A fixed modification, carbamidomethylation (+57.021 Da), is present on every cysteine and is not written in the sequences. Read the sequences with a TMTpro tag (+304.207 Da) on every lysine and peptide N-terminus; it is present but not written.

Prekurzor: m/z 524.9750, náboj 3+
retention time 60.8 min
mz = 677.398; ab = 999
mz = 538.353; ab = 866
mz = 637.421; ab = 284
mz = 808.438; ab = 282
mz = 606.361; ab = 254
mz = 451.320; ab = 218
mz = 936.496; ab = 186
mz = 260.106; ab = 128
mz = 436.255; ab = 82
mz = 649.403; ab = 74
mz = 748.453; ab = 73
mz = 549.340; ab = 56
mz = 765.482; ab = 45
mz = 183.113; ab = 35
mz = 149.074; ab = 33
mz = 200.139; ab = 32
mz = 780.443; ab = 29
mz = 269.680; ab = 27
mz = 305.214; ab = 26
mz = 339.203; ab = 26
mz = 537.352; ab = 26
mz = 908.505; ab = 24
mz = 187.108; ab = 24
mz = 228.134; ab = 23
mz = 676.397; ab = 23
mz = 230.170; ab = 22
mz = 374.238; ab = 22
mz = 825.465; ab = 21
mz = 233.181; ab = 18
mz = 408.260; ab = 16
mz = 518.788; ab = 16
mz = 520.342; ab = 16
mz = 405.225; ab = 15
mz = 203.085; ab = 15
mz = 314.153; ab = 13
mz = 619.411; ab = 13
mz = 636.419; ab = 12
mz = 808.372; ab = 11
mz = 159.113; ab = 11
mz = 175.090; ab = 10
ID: MLGAMQVSK
Probability correct: 0.99
Molecular formula: C56[13C]14H123N13[15N]4O18S2
Explained intensity: 93%
Cleavages seen: 8 of 8
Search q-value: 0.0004
Protein match: Succinyl-CoA:3-ketoacid coenzyme A transferase 1, mitochondrial (Oxct1, Q9D0K2)
Position in protein: 398-406
Neutral mass: 1571.903 Da
Peptide ends: one end was not made by the enzyme
Residues the ladder does not order: none
Ions assigned: y_1 at 451.320, y_2 at 538.353, y_2 2+ at 269.680, y_3 at 637.421, y_4 at 765.482, b_1 at 436.255, b_2 at 549.340, b_3 at 606.361, b_4 at 677.398, b_5 at 808.438, b_6 at 936.496, y_2-H2O at 520.342, y_3-H2O at 619.411, y_4-NH3 at 748.453, y_4-H2O 2+ at 374.238, a_1 at 408.260, a_4 at 649.403, a_5 at 780.443, a_6 at 908.505, internal VS-CO at 159.113, internal AM-CO at 175.090, internal VS at 187.108, internal QV-CO at 200.139, internal AM at 203.085, internal QV at 228.134, internal MQ at 260.106, tag ion at 305.214

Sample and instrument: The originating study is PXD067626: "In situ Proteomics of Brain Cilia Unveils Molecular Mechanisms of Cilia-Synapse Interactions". The sample under study is from Mus musculus. Sample details: extract: streptavidin-enriched biotinylated proteins; fraction: fraction 11. The digestion used trypsin. Spectra were acquired by HCD fragmentation.